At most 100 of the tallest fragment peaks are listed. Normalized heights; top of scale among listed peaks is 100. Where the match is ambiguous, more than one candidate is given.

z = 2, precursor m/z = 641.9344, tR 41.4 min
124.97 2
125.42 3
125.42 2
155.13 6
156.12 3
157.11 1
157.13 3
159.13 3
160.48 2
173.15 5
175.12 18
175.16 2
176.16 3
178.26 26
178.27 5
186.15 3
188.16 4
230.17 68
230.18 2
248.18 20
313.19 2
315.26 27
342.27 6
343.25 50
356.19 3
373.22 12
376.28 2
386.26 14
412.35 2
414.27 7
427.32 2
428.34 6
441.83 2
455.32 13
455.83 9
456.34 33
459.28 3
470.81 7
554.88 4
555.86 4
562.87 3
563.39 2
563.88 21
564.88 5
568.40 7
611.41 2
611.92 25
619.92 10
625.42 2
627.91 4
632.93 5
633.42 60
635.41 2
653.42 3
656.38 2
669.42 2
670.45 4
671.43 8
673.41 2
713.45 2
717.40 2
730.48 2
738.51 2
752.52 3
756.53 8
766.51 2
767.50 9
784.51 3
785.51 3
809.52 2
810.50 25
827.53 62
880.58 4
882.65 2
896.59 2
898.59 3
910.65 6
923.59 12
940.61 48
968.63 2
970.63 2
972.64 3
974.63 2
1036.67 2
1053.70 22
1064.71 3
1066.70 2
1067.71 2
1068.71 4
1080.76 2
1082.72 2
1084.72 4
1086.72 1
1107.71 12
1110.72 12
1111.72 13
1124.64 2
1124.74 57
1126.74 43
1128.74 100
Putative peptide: [TMT6plex]-ILPK[TMT6plex]PTR (prob. 0.85)
Molecular formula: C54[13C]8H109N13[15N]2O13 | Calculated monoisotopic mass: 1281.8538 Da | Bond coverage: 5 of 6 | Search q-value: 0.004 | Neutral mass: 1281.854 Da
Identified fragments:
ion	m/z
y1-H2O	157.11
y1	175.12
whole tag	230.17
a1	315.26
b1	343.25
y3-NH3	356.19
y3	373.22
y5++	414.27
a2	428.34
b4++	455.83
b2	456.34
y6++	470.81
b6++	554.88
internal LPK[TMT6plex]	568.40
precursor-H2O++	632.93
precursor-NH3++	633.42
internal PK[TMT6plex]PT	653.42
y4-NH3	713.45
y4	730.48
y5-H2O	809.52
y5-NH3	810.50
y5	827.53
a4	882.65
b4	910.65
y6-NH3	923.59
y6	940.61

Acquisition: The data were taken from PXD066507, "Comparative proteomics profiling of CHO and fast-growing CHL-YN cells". Sample organism: Cricetulus griseus. The sample: tmt channels: CHO-K1-IgG cells, CHL-YN-IgG cells, lung tissue (triplicates); fraction: 23. Digestion was done with trypsin. The instrument was Orbitrap Fusion Lumos, and the fragmentation method was HCD.